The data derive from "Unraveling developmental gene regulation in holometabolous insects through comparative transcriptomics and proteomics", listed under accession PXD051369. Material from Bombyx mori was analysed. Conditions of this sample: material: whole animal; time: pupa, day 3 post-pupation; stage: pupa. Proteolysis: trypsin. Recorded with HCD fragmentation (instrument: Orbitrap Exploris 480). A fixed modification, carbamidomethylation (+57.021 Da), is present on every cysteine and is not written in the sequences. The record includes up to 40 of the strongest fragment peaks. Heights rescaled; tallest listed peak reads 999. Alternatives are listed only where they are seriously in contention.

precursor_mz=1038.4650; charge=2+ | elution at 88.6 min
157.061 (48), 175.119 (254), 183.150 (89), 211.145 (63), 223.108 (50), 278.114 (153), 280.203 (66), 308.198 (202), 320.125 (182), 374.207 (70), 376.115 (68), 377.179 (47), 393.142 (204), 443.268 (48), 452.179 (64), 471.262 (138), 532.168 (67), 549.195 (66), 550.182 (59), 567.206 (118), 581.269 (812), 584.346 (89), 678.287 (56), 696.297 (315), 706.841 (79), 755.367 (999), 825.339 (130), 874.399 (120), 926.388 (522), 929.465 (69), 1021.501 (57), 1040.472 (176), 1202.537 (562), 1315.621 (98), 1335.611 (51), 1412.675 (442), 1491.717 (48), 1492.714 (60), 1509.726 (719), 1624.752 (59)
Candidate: SSYNDPPIYITEN(+0.98)GFSDR, probability 0.99
Chemical formula: C91H130N22O34; Intensity explained: 91%; Bond coverage: 11 of 17; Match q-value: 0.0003; Protein: beta-glucosidase (692627, Q86D78); Organism: Bombyx mori; Order taken from the database: S1-N4, Y9-I10, G14-F15, S16-D17
Matched peaks: y1 = 175.12, y3 = 377.18, y5 = 581.27, y6 = 696.30, y7 = 825.34, y8 = 926.39, y10 = 1202.54, y11 = 1315.62, y12 = 1412.68, y12^2 = 706.84, y13 = 1509.73, y13^2 = 755.37, y14 = 1624.75, b4 = 452.18, b5 = 567.21, b8 = 874.40, y6-18 = 678.29, y13-18 = 1491.72, b2-18 = 157.06, b3-18 = 320.13, b5-18 = 549.20, b5-17 = 550.18, int PI-28 = 183.15, int PI = 211.15, int YN = 278.11, int PPI = 308.20, int PIY = 374.21, int YND = 393.14, int PPIY = 471.26, int PPIYI = 584.35, y13-18+i = 1492.71